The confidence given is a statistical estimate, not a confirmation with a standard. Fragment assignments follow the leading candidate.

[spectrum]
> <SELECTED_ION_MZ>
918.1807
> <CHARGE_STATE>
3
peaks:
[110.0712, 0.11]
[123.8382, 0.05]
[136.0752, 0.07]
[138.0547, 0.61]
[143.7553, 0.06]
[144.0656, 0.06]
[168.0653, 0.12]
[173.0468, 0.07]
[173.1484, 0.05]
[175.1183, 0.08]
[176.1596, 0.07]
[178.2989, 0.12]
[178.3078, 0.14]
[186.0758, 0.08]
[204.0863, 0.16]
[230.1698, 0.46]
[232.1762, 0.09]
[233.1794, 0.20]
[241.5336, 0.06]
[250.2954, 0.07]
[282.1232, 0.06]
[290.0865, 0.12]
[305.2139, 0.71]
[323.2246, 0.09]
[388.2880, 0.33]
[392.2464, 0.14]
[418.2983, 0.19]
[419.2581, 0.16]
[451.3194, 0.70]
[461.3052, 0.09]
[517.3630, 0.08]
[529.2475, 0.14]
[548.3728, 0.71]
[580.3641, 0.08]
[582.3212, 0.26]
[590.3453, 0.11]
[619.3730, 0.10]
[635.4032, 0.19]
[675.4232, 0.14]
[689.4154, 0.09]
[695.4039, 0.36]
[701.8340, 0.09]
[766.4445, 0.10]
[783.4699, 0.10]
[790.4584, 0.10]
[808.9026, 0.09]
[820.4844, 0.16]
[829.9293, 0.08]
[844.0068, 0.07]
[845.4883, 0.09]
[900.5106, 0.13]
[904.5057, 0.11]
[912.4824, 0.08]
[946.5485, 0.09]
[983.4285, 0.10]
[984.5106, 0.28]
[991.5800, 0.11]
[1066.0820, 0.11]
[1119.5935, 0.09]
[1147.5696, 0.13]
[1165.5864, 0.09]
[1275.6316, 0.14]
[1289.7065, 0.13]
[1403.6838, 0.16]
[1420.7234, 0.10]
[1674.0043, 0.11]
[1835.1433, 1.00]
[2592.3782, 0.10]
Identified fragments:
| m/z | ion |
|---|---|
| 305.2139 | cleaved tag |
| 548.3728 | y2 |
| 451.3194 | y1 |
| 695.4039 | b3 |
| 984.5106 | b5 |
| 582.3212 | b2 |
| 635.4032 | y3 |
| 820.4844 | y5 |
| 419.2581 | b1 |
| 1403.6838 | b8 |
| 1275.6316 | b7 |
| 675.4232 | y7²⁺ |
| 900.5106 | y6-NH3 |
| 1147.5696 | b6 |
| 766.4445 | b4 |
| 136.0752 | Y immonium |
Peptide matches:
1) (+304.21)-NYLAW(+31.99)YQQK(+304.21)PGQSPK(+304.21) 0.90
PTMs: a TMTpro tag on the N-terminus, dioxidation on W5, a TMTpro tag on K9 and a TMTpro tag on K15 | Error: +1.3 ppm | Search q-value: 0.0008 | Residues whose order the peaks leave open: K9-P10, G11-Q12

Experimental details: The analysed material came from Mus musculus. Conditions of this sample: strain: C57BL/6J; genotype: wild type; mixed in run: ages 6, 15, 24 and 30 months. Enzyme used for proteolysis: trypsin. Spectra were acquired on Orbitrap Fusion Lumos.